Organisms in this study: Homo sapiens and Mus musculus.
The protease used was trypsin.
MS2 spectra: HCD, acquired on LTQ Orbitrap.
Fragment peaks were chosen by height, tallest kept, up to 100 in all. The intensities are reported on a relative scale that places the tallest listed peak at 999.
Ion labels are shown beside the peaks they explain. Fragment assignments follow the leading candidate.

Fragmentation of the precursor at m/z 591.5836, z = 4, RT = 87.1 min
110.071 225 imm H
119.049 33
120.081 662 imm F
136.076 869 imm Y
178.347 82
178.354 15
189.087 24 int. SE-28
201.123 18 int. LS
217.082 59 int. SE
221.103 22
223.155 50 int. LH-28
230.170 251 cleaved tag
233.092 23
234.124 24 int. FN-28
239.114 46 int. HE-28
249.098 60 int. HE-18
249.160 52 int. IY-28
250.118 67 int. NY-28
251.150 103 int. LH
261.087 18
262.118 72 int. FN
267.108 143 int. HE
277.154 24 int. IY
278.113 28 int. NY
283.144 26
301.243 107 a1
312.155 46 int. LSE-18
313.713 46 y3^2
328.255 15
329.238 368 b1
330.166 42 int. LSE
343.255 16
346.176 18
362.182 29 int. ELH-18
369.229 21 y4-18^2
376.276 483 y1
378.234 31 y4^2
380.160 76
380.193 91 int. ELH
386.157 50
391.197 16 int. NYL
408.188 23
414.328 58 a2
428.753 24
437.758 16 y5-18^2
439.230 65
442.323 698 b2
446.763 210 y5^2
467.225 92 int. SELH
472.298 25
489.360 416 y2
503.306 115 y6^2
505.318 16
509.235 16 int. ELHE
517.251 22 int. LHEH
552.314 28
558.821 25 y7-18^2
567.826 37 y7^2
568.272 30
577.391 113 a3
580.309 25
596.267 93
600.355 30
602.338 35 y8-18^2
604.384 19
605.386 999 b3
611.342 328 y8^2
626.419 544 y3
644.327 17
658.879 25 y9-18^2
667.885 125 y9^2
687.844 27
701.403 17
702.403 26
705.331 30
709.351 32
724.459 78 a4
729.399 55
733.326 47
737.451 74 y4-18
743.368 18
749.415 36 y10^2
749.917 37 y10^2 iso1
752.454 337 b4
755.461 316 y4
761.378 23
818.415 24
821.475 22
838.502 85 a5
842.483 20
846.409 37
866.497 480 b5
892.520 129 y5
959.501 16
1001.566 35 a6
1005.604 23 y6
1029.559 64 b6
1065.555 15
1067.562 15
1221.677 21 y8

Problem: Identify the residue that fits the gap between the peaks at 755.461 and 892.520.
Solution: Here the gap is 137.059, a match for histidine (H) with its residue mass of 137.059.

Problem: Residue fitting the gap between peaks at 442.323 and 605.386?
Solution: Subtraction gives 163.063, which matches the residue mass of tyrosine (Y) (163.063).

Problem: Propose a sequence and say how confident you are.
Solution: (tmt)-VIYFNYLSELHEHLK(tmt)
Probability: 99%

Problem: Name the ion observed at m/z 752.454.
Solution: The peak at m/z 752.454 comes from b4, that is, the first 4 residues (VIYF), charge 1+.

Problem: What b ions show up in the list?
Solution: b1, b2, b3, b4, b5 and b6.

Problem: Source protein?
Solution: Rho GTPase-activating protein 8 (ARHGAP8, P85298, Homo sapiens), residues 167 to 181.